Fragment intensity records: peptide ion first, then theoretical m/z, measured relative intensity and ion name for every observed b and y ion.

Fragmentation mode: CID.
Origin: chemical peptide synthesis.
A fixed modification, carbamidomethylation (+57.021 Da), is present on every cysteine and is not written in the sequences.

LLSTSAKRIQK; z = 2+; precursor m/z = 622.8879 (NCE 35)
227.175	111	b2
275.171	74	y2
314.207	111	b3
388.255	37	y3
415.255	74	b4
415.764	37	y7(2+)
466.288	185	y8(2+)
485.806	148	b9(2+)
502.287	185	b5
509.804	999	y9(2+)
544.357	370	y4
549.835	592	b10(2+)
566.346	296	y10(2+)
573.324	111	b6
672.452	185	y5
701.419	259	b7
743.489	222	y6
830.521	259	y7
857.520	111	b8
931.568	148	y8
970.604	185	b9
1018.600	407	y9
1098.663	148	b10

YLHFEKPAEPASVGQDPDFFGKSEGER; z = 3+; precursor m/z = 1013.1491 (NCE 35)
361.183	74	y3
414.214	160	b3
455.225	49	y8(2+)
490.226	37	y4
528.759	62	y9(2+)
561.282	86	b4
577.258	210	y5
586.273	62	y10(2+)
634.799	999	y11(2+)
642.325	62	b11(2+)
685.841	74	b12(2+)
690.325	210	b5
692.312	148	y12(2+)
705.353	74	y6
735.375	86	b13(2+)
756.342	25	y13(2+)
762.374	210	y7
763.886	86	b14(2+)
784.852	74	y14(2+)
818.420	210	b6
827.915	86	b15(2+)
834.387	111	y15(2+)
877.903	74	y16(2+)
885.428	444	b16(2+)
909.442	222	y8
913.421	136	y17(2+)
915.472	74	b7
933.955	74	b17(2+)
961.948	222	y18(2+)
986.509	296	b8
991.468	370	b18(2+)
1026.469	37	y19(2+)
1056.511	296	y9
1065.002	37	b19(2+)
1110.514	715	y21(2+)
1115.552	271	b9
1138.537	111	b20(2+)
1167.047	74	b21(2+)
1171.538	49	y10
1174.561	247	y22(2+)
1212.605	49	b10
1231.095	136	b22(2+)
1239.083	62	y23(2+)
1268.591	814	y11
1274.611	86	b23(2+)
1283.642	99	b11
1312.617	345	y24(2+)
1339.132	111	b24(2+)
1367.643	25	b25(2+)
1370.674	62	b12
1381.146	49	y25(2+)
1383.618	123	y12
1432.164	123	b26(2+)
1469.742	62	b13
1511.676	12	y13
1526.764	12	b14
1568.698	123	y14
1654.822	25	b15
1667.766	25	y15
1754.798	12	y16
1769.849	247	b16
1981.929	25	b18

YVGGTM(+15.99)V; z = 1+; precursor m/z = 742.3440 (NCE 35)
265.122	130	y2
320.160	20	b3
366.169	120	y3
423.191	90	y4
478.230	220	b5
480.212	999	y5
579.281	100	y6
625.265	539	b6

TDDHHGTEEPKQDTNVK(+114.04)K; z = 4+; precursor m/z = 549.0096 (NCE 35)
195.129	10	y2(2+)
202.747	10	b5(3+)
217.082	120	b2
244.663	20	y3(2+)
273.484	20	y6(3+)
301.685	40	y4(2+)
303.617	50	b5(2+)
332.109	140	b3
341.465	20	b9(3+)
352.208	90	y5(2+)
373.816	50	b10(3+)
382.652	120	b7(2+)
389.251	519	y2
391.219	120	y9(3+)
409.722	20	y6(2+)
416.514	10	b11(3+)
434.233	10	y10(3+)
447.173	130	b8(2+)
459.201	30	b12(3+)
469.168	70	b4
473.751	40	y7(2+)
477.248	20	y11(3+)
488.319	410	y3
497.543	300	b13(3+)
510.930	70	y12(3+)
511.694	629	b9(2+)
531.225	370	b14(3+)
537.799	220	y8(2+)
560.221	100	b10(2+)
569.240	150	b15(3+)
575.624	160	y14(3+)
586.325	999	y9(2+)
602.362	460	y4
606.227	110	b5
621.310	659	y15(3+)
624.268	110	b11(2+)
650.846	110	y10(2+)
659.652	979	y16(3+)
663.248	70	b6
682.975	170	b17(3+)
688.297	619	b12(2+)
697.995	979	y17(3+)
703.410	170	y5
715.368	210	y11(2+)
745.811	230	b13(2+)
764.296	30	b7
765.892	90	y12(2+)
794.402	100	y13(2+)
796.335	130	b14(2+)
818.437	100	y6
853.356	370	b15(2+)
862.932	110	y14(2+)
893.338	30	b8
902.890	80	b16(2+)
946.495	30	y7
1022.381	100	b9
1023.959	40	b17(2+)

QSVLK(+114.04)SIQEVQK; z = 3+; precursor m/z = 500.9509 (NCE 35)
147.113	20	y1
216.098	10	b2
275.171	30	y2
315.166	20	b3
316.174	70	y5(2+)
335.698	10	b5(2+)
372.716	40	y6(2+)
374.240	40	y3
416.232	140	y7(2+)
428.250	60	b4
435.756	80	b7(2+)
503.282	10	y4
537.301	110	y8(2+)
564.306	10	b9(2+)
593.843	80	y9(2+)
613.841	100	b10(2+)
631.341	999	y5
643.377	110	y10(2+)
670.388	40	b5
677.870	60	b11(2+)
686.893	50	y11(2+)
744.425	60	y6
831.457	70	y7

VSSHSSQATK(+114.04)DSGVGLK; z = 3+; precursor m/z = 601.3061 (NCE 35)
187.108	30	b2
260.197	30	y2
317.218	190	y3
357.164	30	b7(2+)
392.683	60	b8(2+)
411.199	90	b4
416.287	70	y4
443.207	70	b9(2+)
459.256	539	y8(2+)
473.308	180	y5
498.231	110	b5
509.780	569	y9(2+)
545.299	330	y10(2+)
560.340	500	y6
564.276	340	b10(2+)
585.263	140	b6
609.328	10	y11(2+)
621.789	200	b11(2+)
652.844	110	y12(2+)
665.305	70	b12(2+)
675.367	999	y7
693.816	40	b13(2+)
696.360	330	y13(2+)
713.321	270	b7
743.350	100	b14(2+)
764.889	250	y14(2+)
771.861	120	b15(2+)
784.358	370	b8
808.405	549	y15(2+)
828.403	180	b16(2+)
851.921	320	y16(2+)
885.406	220	b9
917.505	310	y8
1018.553	120	y9
1089.590	50	y10
1391.713	10	y13

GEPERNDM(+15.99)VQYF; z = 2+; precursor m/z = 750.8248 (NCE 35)
329.150	160	y2
457.208	40	y3
522.724	20	b9(2+)
556.277	20	y4
569.268	40	b5
586.754	210	b10(2+)
657.793	529	y10(2+)
668.285	999	b11(2+)
683.311	20	b6
703.312	30	y5
722.314	30	y11(2+)
798.338	30	b7
945.373	60	b8
1044.442	190	b9
1088.483	10	y8
1172.500	320	b10
1314.578	10	y10

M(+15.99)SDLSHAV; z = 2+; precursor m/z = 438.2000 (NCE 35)
189.123	128	y2
207.111	77	y4(2+)
235.075	359	b2
321.166	51	y6(2+)
326.182	256	y3
344.142	230	b6(2+)
350.102	282	b3
379.661	999	b7(2+)
413.214	666	y4
463.186	128	b4
526.298	359	y5
641.325	563	y6
687.277	128	b6
728.357	179	y7
758.314	77	b7

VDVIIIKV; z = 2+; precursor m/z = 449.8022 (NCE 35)
215.103	190	b2
246.181	150	y2
314.171	210	b3
342.755	60	y6(2+)
359.265	150	y3
391.263	999	b7(2+)
400.268	30	y7(2+)
427.255	410	b4
472.349	390	y4
540.339	270	b5
585.433	400	y5
653.423	569	b6
684.502	390	y6
781.518	310	b7
799.529	70	y7

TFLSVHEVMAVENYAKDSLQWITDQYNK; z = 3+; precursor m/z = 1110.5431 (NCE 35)
362.207	20	b3
407.708	20	b7(2+)
424.219	50	y3
441.222	20	y7(2+)
457.243	20	b8(2+)
522.763	10	b9(2+)
534.261	50	y8(2+)
548.308	10	b5
552.278	200	y4
598.291	50	y9(2+)
607.816	30	b11(2+)
667.305	160	y5
672.337	20	b12(2+)
685.367	80	b6
698.349	10	y11(2+)
729.358	20	b13(2+)
755.862	20	y12(2+)
768.352	400	y6
810.890	80	b14(2+)
814.409	160	b7
819.910	60	y13(2+)
846.409	40	b15(2+)
855.428	50	y14(2+)
881.436	280	y7
910.456	60	b16(2+)
913.478	160	b8
936.960	100	y15(2+)
967.969	140	b17(2+)
993.981	130	y16(2+)
1011.485	70	b18(2+)
1044.518	210	b9
1058.503	130	y17(2+)
1067.516	539	y8
1115.555	140	b10
1132.057	240	b20(2+)
1143.556	120	y19(2+)
1195.574	200	y9
1209.076	330	y20(2+)
1214.624	190	b11
1225.096	90	b21(2+)
1258.610	430	y21(2+)
1281.639	200	b22(2+)
1308.658	120	y10
1323.131	490	y22(2+)
1332.162	90	b23(2+)
1343.666	210	b12
1389.676	350	b24(2+)
1391.661	999	y23(2+)
1395.690	220	y11
1441.195	150	y24(2+)
1453.705	80	b25(2+)
1457.709	70	b13
1484.711	290	y25(2+)
1510.717	250	y12
1535.237	150	b26(2+)
1541.253	270	y26(2+)
1592.258	110	b27(2+)
1620.773	120	b14
1638.812	70	y13
1691.810	100	b15
1709.849	70	y14
1819.905	30	b16

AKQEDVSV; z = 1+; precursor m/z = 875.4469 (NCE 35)
328.198	40	b3
457.241	130	b4
548.256	10	y5
572.267	340	b5
671.336	999	b6
676.315	90	y6
758.368	390	b7
804.410	20	y7

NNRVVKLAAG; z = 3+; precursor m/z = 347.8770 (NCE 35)
147.076	120	y2
193.101	20	b3(2+)
229.093	150	b2
242.635	70	b4(2+)
279.684	20	y6(2+)
292.169	70	b5(2+)
329.218	20	y7(2+)
331.198	40	y4
356.217	20	b6(2+)
385.194	110	b3
407.269	100	y8(2+)
412.759	10	b7(2+)
448.277	999	b8(2+)
459.293	150	y5
464.290	130	y9(2+)
484.263	230	b4
558.361	120	y6
583.331	160	b5